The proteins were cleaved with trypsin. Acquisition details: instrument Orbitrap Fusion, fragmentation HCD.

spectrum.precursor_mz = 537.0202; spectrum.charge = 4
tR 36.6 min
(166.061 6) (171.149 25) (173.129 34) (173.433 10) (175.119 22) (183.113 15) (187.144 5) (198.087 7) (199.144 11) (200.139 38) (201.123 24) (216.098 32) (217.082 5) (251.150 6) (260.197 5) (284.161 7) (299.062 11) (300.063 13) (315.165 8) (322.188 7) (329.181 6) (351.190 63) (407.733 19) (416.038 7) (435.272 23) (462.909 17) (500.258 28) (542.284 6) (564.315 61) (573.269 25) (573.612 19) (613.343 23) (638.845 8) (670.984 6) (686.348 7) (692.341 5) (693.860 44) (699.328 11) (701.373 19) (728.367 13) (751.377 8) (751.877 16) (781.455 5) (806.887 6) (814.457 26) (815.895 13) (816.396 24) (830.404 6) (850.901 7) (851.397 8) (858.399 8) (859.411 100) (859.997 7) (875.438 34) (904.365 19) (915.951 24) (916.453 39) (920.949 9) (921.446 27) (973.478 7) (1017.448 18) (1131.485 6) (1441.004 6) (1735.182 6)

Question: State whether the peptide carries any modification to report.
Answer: No modifications to list.

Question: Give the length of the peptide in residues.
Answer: 18 residues.

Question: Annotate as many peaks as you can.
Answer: 173.129 (a2) | 175.119 (y1) | 183.113 (b2-H2O) | 198.087 (TN-H2O internal) | 201.123 (b2) | 216.098 (TN internal) | 217.082 (SE internal) | 251.150 (LH internal) | 315.165 (b3) | 322.188 (y2) | 329.181 (TNL internal) | 351.190 (y5++) | 407.733 (y6++) | 435.272 (y3) | 462.909 (y11+++) | 564.315 (y4) | 693.860 (y11++) | 701.373 (y5) | 751.377 (y12++) | 806.887 (y13-H2O++) | 814.457 (y6) | 815.895 (y13++) | 816.396 (y13++ iso1) | 850.901 (y14-NH3++) | 851.397 (y14-NH3++ iso1) | 859.411 (y14++) | 915.951 (y15++) | 916.453 (y15++ iso1)

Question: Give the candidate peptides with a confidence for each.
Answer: VTNLSEDTREADLHELFR
Confidence: firm, 99%

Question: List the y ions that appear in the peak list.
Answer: y1, y2, y3, y4, y5, y6, y11, y12, y13, y14 and y15.